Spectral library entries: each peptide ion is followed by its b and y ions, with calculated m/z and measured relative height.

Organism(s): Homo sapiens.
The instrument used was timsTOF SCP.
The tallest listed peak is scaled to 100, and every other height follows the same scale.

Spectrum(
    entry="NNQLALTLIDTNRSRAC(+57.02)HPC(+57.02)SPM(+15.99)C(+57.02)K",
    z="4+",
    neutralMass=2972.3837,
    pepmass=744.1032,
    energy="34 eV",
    peakList=[(448.177, 100, "y7++"), (654.357, 76, "b6"), (541.273, 59, "b5"), (470.236, 51, "b4"), (357.152, 41, "b3")]
)

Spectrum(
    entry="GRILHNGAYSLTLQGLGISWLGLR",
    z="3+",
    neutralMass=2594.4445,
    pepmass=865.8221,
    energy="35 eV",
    peakList=[(642.346, 100, "b12++"), (791.428, 76, "b15++"), (976.539, 68, "b19++"), (1069.579, 62, "b20++"), (847.970, 59, "b16++"), (876.481, 57, "b17++"), (901.525, 56, "y8"), (644.388, 55, "y5"), (1199.690, 52, "y11"), (656.890, 49, "y12++"), (844.504, 49, "y7"), (933.023, 41, "b18++"), (731.420, 28, "y6"), (1071.631, 21, "y10"), (1283.686, 21, "b12"), (577.357, 10, "b5"), (762.918, 9, "b14++"), (1014.609, 9, "y9")]
)

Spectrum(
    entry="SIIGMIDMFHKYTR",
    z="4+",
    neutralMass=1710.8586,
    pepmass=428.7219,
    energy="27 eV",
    peakList=[(549.263, 100, "y8++"), (567.325, 87, "y4"), (704.384, 48, "y5"), (851.452, 47, "y6"), (371.229, 26, "b4")]
)

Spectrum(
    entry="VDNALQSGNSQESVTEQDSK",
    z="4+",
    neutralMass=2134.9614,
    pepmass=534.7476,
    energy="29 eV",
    peakList=[(477.230, 100, "y4"), (806.389, 82, "y7"), (707.321, 72, "y6"), (329.146, 70, "b3"), (748.329, 64, "y14++"), (1022.464, 64, "y9"), (641.325, 35, "b6"), (400.183, 31, "b4")]
)